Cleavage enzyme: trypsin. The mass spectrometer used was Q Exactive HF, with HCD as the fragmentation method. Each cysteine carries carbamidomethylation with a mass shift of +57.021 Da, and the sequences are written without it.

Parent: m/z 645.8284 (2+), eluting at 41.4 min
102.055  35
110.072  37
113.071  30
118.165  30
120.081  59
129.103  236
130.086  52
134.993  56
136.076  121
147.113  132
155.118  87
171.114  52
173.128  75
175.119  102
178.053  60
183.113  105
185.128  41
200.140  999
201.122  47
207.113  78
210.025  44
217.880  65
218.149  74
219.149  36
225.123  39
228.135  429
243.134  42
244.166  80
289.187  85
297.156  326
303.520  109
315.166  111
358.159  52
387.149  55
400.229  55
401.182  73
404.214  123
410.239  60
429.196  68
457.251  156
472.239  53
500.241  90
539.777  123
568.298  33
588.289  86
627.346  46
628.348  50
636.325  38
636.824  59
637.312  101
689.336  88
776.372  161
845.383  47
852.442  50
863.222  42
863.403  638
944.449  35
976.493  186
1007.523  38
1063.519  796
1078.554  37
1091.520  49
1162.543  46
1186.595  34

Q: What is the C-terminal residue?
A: Arginine [R].

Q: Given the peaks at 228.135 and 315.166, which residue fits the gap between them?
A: Observed difference: 87.031. Matching residue: serine (S). Residue mass: 87.032.

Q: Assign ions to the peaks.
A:
internal IS-CO	173.128
y(1)	175.119
internal IS-H2O	183.113
a(2)	200.140
internal IS	201.122
b(2)	228.135
b(3)-H2O	297.156
b(3)	315.166
y(4)	400.229
b(4)-H2O	410.239
y(5)	457.251
y(6)	588.289
p-H2O²⁺	636.824
p-NH3²⁺	637.312
y(7)	689.336
y(8)	776.372
y(9)	863.403
y(10)	976.493
y(11)	1063.519

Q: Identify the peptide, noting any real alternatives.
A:
1) NISISSTMGPGAR (prob. 99%)